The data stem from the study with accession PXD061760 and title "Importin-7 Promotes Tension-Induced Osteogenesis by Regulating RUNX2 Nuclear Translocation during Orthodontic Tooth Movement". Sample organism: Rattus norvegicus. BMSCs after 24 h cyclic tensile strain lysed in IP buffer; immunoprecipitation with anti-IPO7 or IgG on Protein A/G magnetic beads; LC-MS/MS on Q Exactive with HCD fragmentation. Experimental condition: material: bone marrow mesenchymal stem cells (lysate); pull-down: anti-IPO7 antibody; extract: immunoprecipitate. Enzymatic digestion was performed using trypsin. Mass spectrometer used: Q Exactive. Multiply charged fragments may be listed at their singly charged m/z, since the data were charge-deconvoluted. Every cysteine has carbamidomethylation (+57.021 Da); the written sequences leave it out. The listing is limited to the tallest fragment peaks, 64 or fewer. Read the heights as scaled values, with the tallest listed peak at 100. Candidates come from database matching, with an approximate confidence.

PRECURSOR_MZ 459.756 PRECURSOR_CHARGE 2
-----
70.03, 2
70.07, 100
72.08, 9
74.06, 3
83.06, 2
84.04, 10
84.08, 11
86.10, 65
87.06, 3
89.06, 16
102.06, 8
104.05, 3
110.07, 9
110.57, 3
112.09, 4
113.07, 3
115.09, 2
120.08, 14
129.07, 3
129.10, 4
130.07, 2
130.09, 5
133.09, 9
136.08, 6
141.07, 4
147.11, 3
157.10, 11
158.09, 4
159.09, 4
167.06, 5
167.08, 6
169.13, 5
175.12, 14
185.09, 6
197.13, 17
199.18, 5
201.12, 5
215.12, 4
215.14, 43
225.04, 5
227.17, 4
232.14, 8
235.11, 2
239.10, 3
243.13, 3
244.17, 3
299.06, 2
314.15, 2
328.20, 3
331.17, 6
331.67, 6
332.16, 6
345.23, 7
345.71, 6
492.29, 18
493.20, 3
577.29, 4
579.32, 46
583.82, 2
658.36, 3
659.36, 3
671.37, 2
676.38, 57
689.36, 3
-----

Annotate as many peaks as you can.
y1 +R: 175.12
y2 +G: 232.14
y3 +L: 345.23
y4 +F: 492.29
y5 +S: 579.32
y6 +P: 676.38
b2 +EL: 243.13
y1-17: 158.09
y2-17: 215.12
y3-17: 328.20
y6-17: 659.36
a1: 102.06
a2: 215.14
internal PS-28: 157.10
internal PS-18: 167.08
internal PS: 185.09
internal SF: 235.11
internal PSF-18: 314.15
internal PSF: 332.16
imm P: 70.07
imm E-18: 84.04
imm L/I: 86.10
imm R-17: 112.09
imm F: 120.08

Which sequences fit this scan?
ELPSFLGR
Est. probability: 0.99

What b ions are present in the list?
b2.

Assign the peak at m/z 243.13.
The ion b2 accounts for m/z 243.13: the first 2 residues (EL), charge 1+.